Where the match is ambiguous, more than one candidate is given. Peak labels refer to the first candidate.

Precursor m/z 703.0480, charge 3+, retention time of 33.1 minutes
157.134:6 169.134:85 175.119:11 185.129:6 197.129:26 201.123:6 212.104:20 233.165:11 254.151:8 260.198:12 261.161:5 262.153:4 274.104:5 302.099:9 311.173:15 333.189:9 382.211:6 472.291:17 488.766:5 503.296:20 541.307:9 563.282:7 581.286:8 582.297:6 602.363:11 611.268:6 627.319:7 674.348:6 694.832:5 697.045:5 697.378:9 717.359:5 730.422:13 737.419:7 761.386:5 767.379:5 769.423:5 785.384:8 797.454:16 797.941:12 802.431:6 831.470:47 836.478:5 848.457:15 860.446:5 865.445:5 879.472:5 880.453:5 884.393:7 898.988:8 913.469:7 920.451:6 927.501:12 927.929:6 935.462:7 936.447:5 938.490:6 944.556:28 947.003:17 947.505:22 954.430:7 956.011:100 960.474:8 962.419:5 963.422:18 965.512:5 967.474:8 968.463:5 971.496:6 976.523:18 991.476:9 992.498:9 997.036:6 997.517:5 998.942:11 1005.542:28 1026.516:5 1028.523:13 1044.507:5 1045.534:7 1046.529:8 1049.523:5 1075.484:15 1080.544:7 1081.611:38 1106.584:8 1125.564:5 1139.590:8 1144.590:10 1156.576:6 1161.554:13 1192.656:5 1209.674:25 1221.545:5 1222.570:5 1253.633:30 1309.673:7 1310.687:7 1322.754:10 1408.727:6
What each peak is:
y19^2: 956.011
a2: 169.134
y8: 831.470
y10: 1081.611
y9: 944.556
y20^2: 1005.542
b2: 197.129
y11: 1209.674
y19-17^2: 947.505
y5: 503.296
y19-18^2: 947.003
b4: 311.173
y16^2: 848.457
y7: 730.422
y15^2: 797.941
y18^2: 927.501
y1: 175.119
y6: 602.363
y12: 1322.754
precursor-17^3: 697.378
y3: 333.189
y10^2: 541.307
b3: 254.151
y17^2: 898.988
b9: 785.384
IA internal: 185.129
IA-28 internal: 157.134
b12^2: 582.297
y20-17^2: 997.036
b18-17^2: 879.472
y14^2: 769.423
precursor-18^3: 697.045
y11-17: 1192.656
b10-18: 880.453
b11: 1026.516
b9-18: 767.379
y2: 262.153
Assignment: PVGGTTGSQIQHLTQVGIASR
Match probability: 99%
Could also be: none
PTMs: none
Chemical formula: C89H151N29O30
Monoisotopic mass: 2106.1182 Da
Mass error: +1.9 ppm
Explained intensity: 56%
Backbone bonds with an ion: 18 of 20
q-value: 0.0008
Source protein: UPF0606 protein KIAA1549 (KIAA1549, Q9HCM3)
Position in protein: 1812-1832
Residues whose order the peaks leave open: S8-Q9, G17-I18

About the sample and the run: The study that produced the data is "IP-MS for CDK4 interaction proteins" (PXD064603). Species sampled: Homo sapiens. Sample conditions: strain: HEK-293T; material: cells; genotype: Flag empty vector; treatment: anti-Flag immunoprecipitation; time: 48 h after transfection; extract: Flag M2-agarose pull-down, SDS-PAGE. The proteins were cleaved with trypsin. Mass spectrometer Orbitrap Fusion Lumos, fragmentation HCD.